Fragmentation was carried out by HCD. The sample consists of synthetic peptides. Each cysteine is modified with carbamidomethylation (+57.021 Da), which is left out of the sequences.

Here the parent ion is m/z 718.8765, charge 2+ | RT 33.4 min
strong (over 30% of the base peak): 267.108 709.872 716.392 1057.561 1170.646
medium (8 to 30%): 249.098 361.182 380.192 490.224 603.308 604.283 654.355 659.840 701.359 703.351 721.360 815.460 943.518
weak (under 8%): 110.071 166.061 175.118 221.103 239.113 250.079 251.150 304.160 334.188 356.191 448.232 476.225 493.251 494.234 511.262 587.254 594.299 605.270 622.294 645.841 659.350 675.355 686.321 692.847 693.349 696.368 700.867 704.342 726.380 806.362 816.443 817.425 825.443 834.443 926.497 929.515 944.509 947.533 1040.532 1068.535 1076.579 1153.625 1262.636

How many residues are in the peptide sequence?
A total of 12 residues.

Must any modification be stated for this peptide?
No modifications to list.

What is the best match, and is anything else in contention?
1. EHLNQVLLEGER [0.99]

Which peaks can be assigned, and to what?
| m/z | ion |
|---|---|
| 110.071 | immonium H |
| 175.118 | y1 |
| 239.113 | a2 |
| 249.098 | b2-H2O |
| 251.150 | internal HL |
| 267.108 | b2 |
| 304.160 | y2 |
| 356.191 | internal LNQ |
| 361.182 | y3 |
| 380.192 | b3 |
| 476.225 | b4-H2O |
| 490.224 | y4 |
| 493.251 | internal HLNQ |
| 494.234 | b4 |
| 594.299 | a5 |
| 603.308 | y5 |
| 604.283 | b5-H2O |
| 605.270 | b5-NH3 |
| 622.294 | b5 |
| 645.841 | y11-NH3 2+ |
| 654.355 | y11 2+ |
| 703.351 | b6-H2O |
| 709.872 | precursor-H2O 2+ |
| 716.392 | y6 |
| 721.360 | b6 |
| 815.460 | y7 |
| 817.425 | b7-NH3 |
| 834.443 | b7 |
| 926.497 | y8-NH3 |
| 929.515 | b8-H2O |
| 943.518 | y8 |
| 947.533 | b8 |
| 1040.532 | y9-NH3 |
| 1057.561 | y9 |
| 1076.579 | b9 |
| 1153.625 | y10-NH3 |
| 1170.646 | y10 |
| 1262.636 | b11 |

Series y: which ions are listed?
y1, y2, y3, y4, y5, y6, y7, y8, y9, y10 and y11.

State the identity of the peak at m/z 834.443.
You are looking at b7 at m/z 834.443, which corresponds to the first 7 residues (EHLNQVL), charge 1+.

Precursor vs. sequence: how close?
The error is -2.4 ppm relative to the theoretical m/z of 718.8782.